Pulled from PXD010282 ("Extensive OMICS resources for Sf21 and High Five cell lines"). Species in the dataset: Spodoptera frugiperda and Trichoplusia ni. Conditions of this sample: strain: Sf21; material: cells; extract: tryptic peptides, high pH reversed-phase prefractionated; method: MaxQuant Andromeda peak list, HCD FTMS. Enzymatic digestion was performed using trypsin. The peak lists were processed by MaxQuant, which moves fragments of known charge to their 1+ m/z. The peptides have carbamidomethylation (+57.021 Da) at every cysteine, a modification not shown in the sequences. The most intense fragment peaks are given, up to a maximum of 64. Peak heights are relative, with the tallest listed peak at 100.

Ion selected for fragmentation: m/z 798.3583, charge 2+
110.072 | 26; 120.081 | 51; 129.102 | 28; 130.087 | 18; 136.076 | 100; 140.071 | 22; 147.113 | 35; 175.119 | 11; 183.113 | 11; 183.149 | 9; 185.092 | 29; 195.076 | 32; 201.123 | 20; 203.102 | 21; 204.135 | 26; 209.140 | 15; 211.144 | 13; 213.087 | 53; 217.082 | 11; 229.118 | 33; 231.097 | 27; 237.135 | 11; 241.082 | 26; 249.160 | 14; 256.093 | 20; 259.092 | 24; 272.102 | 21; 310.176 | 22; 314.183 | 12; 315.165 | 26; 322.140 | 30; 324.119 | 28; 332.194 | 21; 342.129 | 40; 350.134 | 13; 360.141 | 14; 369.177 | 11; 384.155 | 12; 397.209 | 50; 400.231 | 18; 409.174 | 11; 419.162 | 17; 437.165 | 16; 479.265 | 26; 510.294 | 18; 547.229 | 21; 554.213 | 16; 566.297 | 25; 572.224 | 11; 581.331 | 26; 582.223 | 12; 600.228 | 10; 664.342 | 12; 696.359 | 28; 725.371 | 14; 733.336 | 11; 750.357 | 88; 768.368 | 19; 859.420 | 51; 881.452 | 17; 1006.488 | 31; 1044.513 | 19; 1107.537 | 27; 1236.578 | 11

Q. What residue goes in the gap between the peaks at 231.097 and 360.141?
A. Spacing 129.044 -> glutamate (E), residue mass 129.043.

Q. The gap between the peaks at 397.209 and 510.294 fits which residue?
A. The interval measures 113.085 and matches leucine or isoleucine (L/I), residue mass 113.084.

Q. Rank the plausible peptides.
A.
1. ETEETFYDALSYK 0.99

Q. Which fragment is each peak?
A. y1 +K 147.113, y2 +Y 310.176, y3 +S 397.209, y4 +L 510.294, y5 +A 581.331, y6 +D 696.359, y7 +Y 859.420, y8 +F 1006.488, y9 +T 1107.537, y10 +E 1236.578, b2 +ET 231.097, b3 +E 360.141, y1-18 129.102, y1-17 130.087, b2-18 213.087, b3-18 342.129, b5-18 572.224, a2 203.102, internal-LS-18 183.113, internal-LS 201.123, internal-EE-18 241.082, internal-EE 259.092, internal-YDA 350.134, imm(F) 120.081, imm(Y) 136.076

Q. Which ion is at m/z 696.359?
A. The signal at m/z 696.359 corresponds to y6, namely the last 6 residues (DALSYK), charge 1+.